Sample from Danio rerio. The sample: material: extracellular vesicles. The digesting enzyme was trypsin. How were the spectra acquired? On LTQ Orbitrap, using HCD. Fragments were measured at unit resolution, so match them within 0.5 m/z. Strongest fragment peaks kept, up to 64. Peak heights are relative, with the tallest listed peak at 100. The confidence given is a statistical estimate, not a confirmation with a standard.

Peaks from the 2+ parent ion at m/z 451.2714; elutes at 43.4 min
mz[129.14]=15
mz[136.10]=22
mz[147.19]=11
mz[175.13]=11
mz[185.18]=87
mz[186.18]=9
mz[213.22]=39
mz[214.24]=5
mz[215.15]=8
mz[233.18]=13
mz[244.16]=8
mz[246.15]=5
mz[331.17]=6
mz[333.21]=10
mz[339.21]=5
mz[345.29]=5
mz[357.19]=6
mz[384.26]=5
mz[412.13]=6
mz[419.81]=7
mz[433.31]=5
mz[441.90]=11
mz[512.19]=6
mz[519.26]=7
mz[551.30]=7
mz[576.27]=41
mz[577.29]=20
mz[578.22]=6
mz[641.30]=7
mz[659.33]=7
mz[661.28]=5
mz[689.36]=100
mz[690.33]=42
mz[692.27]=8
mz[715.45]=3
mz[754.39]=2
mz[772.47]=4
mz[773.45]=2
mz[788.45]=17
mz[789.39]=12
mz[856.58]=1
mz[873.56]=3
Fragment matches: 147.19 [y(1)], 246.15 [y(2)], 333.21 [y(3)], 519.26 [y(5)], 576.27 [y(6)], 689.36 [y(7)], 345.29 [y(7) 2+], 788.45 [y(8)], 213.22 [b(2)], 129.14 [y(1)-H2O], 551.30 [b(6)-H2O], 185.18 [a(2)], 577.29 [y(6) 13C], 690.33 [y(7) 13C]
What it could be:
* IVIGGESVK 99%
Elemental formula: C40H72N10O13
Monoisotopic mass: 900.5280 Da
Protein: Aldehyde dehydrogenase (aldh3b1, Q7ZU10)
Taxon: Danio rerio
Precursor neutral mass: 900.528 Da
Order not shown by the fragments: G5-E6